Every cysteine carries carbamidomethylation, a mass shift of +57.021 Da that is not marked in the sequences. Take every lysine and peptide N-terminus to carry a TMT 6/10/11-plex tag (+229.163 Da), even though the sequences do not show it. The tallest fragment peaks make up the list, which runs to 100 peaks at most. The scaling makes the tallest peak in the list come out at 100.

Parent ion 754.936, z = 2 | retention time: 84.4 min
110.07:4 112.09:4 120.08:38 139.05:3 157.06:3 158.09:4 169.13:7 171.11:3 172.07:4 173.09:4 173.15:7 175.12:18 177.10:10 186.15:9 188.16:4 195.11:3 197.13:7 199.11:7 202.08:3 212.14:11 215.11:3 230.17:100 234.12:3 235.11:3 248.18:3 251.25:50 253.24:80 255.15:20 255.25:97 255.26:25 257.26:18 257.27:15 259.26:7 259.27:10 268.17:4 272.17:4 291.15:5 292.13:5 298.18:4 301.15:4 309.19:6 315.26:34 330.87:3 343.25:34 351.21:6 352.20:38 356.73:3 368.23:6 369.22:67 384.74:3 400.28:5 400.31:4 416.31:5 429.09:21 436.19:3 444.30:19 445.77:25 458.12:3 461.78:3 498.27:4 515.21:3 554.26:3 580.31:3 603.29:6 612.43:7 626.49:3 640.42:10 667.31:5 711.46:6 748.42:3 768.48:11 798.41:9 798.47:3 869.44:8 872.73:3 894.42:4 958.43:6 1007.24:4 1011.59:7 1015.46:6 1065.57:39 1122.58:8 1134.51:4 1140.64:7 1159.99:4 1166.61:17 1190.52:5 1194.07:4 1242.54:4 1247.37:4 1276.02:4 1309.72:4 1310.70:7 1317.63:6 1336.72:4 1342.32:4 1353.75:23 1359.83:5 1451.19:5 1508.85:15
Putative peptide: ITPVAGATAEPPR
ID confidence: 99%
Molecular formula: C64[13C]4H114N17[15N]O20 | Calculated mass: 1507.8561 Da | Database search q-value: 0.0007 | Protein match: L-lactate dehydrogenase (A0A3Q2GQM8) | Position in protein: 9-21 | Species: Cyprinodon variegatus
Identified fragments: 175.12 is y1 +R | 272.17 is y2 +P | 369.22 is y3 +P | 498.27 is y4 +E | 798.41 is y8 | 869.44 is y9 +A | 1065.57 is y11 +PV | 1166.61 is y12 +T | 343.25 is b1 +I | 444.30 is b2 +T | 640.42 is b4 +PV | 711.46 is b5 +A | 768.48 is b6 +G | 1011.59 is b9 +ATA | 1140.64 is b10 +E | 158.09 is y1-NH3 | 255.15 is y2-NH3 | 351.21 is y3-H2O | 352.20 is y3-NH3 | 315.26 is a1 | 416.31 is a2 | 612.43 is a4 | 1508.85 is parent | 268.17 is int. PVA | 298.18 is int. TPV | 301.15 is int. AGAT | 112.09 is immonium R-NH3 | 230.17 is cleaved tag

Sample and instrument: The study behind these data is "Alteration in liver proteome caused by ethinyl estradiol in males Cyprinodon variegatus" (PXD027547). The sample is from Cyprinodon variegatus. Sample conditions: run type: fraction series; material: liver; sex: male; TMT mix: 5 ethinyl estradiol 100 ng/L pools and 5 solvent control (DMSO) pools; time: 7 days exposure. Enzyme used for proteolysis: trypsin. Acquisition instrument: LTQ Orbitrap Elite.